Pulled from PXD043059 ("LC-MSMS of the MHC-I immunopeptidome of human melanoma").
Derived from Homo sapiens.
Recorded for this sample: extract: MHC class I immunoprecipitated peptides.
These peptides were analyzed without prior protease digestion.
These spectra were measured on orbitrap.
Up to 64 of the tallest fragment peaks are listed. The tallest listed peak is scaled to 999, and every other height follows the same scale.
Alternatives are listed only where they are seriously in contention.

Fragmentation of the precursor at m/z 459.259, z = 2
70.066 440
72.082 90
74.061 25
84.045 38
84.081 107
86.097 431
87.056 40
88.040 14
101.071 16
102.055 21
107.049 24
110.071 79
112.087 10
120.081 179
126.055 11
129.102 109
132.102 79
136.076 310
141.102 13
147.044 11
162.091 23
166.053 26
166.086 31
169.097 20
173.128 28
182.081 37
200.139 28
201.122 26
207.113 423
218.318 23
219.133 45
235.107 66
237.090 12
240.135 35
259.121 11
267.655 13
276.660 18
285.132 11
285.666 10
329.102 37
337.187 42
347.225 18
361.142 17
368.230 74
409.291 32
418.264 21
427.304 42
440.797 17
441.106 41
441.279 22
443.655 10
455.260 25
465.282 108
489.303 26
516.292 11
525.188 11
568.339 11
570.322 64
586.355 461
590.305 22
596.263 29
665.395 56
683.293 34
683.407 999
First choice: SFPPAAKSL
Match confidence: 99%
Runners-up: none in contention
PTMs: none | Elemental formula: C43H68N10O12 | Calculated monoisotopic mass: 916.5018 Da | Bond coverage: 7 of 8 | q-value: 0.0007 | Protein: DNA ligase 3 (LIG3, P49916) | Taxon: Homo sapiens | Precursor neutral mass: 916.503 Da
Assignments:
* 683.407 = y7
* 586.355 = y6
* 70.066 = P immonium
* 86.097 = L/I immonium
* 207.113 = a2
* 120.081 = F immonium
* 465.282 = internal PPAAK
* 84.081 = K-NH3 immonium
* 132.102 = y1
* 368.230 = internal PAAK
* 235.107 = b2
* 665.395 = y7-H2O
* 219.133 = y2
* 337.187 = internal PPAA
* 240.135 = internal PAA
* 200.139 = internal AK
* 201.122 = y2-H2O
* 489.303 = y5
* 455.260 = internal PAAKS
* 418.264 = y4
* 169.097 = internal PA
* 347.225 = y3
* 141.102 = internal PA-CO
* 568.339 = y6-H2O